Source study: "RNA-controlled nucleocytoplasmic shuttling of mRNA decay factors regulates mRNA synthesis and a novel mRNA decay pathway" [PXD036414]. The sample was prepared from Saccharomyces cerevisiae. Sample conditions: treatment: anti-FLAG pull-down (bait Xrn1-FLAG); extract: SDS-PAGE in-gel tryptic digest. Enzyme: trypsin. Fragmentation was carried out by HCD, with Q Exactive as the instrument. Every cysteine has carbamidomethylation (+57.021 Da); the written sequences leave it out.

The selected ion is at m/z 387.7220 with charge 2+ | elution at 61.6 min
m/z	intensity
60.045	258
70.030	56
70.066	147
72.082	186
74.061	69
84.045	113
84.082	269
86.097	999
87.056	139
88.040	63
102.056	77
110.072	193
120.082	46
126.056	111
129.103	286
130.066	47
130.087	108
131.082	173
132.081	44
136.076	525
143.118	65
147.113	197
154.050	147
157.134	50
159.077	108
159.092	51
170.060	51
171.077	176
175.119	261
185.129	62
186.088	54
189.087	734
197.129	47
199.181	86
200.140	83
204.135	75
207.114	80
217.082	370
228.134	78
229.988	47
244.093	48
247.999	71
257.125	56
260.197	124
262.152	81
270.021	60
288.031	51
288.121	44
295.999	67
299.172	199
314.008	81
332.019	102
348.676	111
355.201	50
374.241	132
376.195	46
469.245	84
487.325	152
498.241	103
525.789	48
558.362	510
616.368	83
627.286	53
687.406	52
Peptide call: SEALNLK (confident)
Molecular formula: C33H59N9O12
Theoretical neutral mass: 773.4283 Da
Precursor error: +1.5 ppm
Explained intensity: 55%
Bonds covered: 6 of 6
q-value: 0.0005
Source protein: RNA-binding protein NAB6 (NAB6, Q03735)
Species: Saccharomyces cerevisiae
Neutral mass: 773.429 Da
Order not shown by the fragments: none
Matched peaks:
60.045	a1
84.045	immonium E-H2O
84.082	immonium K-NH3
86.097	immonium L/I
87.056	immonium N
102.056	immonium E
129.103	y1-H2O
130.087	y1-NH3
147.113	y1
157.134	int. AL-CO
185.129	int. AL
189.087	a2
200.140	int. LN-CO
217.082	b2
228.134	int. LN
260.197	y2
288.121	b3
299.172	int. ALN
374.241	y3
487.325	y4
558.362	y5
687.406	y6